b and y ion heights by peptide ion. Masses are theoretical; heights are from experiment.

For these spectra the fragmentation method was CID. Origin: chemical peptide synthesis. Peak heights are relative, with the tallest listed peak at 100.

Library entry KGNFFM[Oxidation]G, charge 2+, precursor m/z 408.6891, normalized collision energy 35
223.075;10% y(2)
297.655;3% b(5)^2
300.167;3% b(3)
370.143;8% y(3)
371.173;100% b(6)^2
447.235;6% b(4)
517.212;3% y(4)
594.303;17% b(5)
741.339;4% b(6)

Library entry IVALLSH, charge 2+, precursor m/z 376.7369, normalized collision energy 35
213.160;43% b(2)
243.109;3% y(2)
284.197;6% b(3)
356.193;6% y(3)
397.281;4% b(4)
469.277;7% y(4)
510.365;2% b(5)
540.314;100% y(5)
639.382;4% y(6)

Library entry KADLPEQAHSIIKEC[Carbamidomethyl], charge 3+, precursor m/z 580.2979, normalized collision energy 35
179.048;16% y(1)
200.139;2% b(2)
308.091;5% y(2)
315.166;8% b(3)
327.676;2% b(6)^2
375.197;2% y(6)^2
391.706;2% b(7)^2
427.224;2% b(8)^2
428.250;11% b(4)
436.186;16% y(3)
443.726;18% y(7)^2
479.245;6% y(8)^2
495.754;24% b(9)^2
525.303;6% b(5)
539.270;9% b(10)^2
543.274;9% y(9)^2
549.270;19% y(4)
595.812;4% b(11)^2
607.795;5% y(10)^2
652.354;14% b(12)^2
654.346;9% b(6)
656.322;44% y(11)^2
662.354;15% y(5)
712.864;54% y(12)^2
716.401;22% b(13)^2
749.386;35% y(6)
770.377;48% y(13)^2
780.923;52% b(14)^2
782.404;81% b(7)
805.896;100% y(14)^2
853.441;17% b(8)
886.445;10% y(7)
957.482;3% y(8)
990.500;2% b(9)
1085.541;1% y(9)
1303.700;2% b(12)
1311.636;1% y(11)

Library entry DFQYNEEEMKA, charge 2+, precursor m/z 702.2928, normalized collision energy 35
218.150;3% y(2)
263.103;3% b(2)
349.190;3% y(3)
391.161;5% b(3)
478.233;4% y(4)
554.225;6% b(4)
571.245;14% y(9)^2
607.276;11% y(5)
644.779;100% y(10)^2
657.769;87% b(10)^2
668.267;3% b(5)
736.318;4% y(6)
797.310;4% b(6)
850.361;10% y(7)
926.353;4% b(7)
1013.424;17% y(8)
1055.395;6% b(8)
1141.483;5% y(9)
1186.436;18% b(9)

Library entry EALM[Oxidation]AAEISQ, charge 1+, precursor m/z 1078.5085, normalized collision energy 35
461.206;1% b(4)
532.244;6% b(5)
547.272;1% y(5)
603.281;11% b(6)
618.309;3% y(6)
732.323;32% b(7)
765.345;4% y(7)
845.407;100% b(8)
878.429;6% y(8)
932.439;36% b(9)
949.466;2% y(9)

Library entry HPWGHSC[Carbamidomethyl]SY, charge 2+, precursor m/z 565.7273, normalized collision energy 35
182.081;3% y(1)
235.119;53% b(2)
269.113;11% y(2)
308.143;2% b(5)^2
351.659;5% b(6)^2
355.632;3% y(6)^2
421.198;44% b(3)
429.144;34% y(3)
431.674;30% b(7)^2
448.671;3% y(7)^2
475.190;44% b(8)^2
478.220;9% b(4)
497.198;100% y(8)^2
516.176;24% y(4)
615.279;19% b(5)
653.235;4% y(5)
702.311;12% b(6)
710.256;19% y(6)
862.341;6% b(7)
896.336;47% y(7)
949.373;2% b(8)
993.388;33% y(8)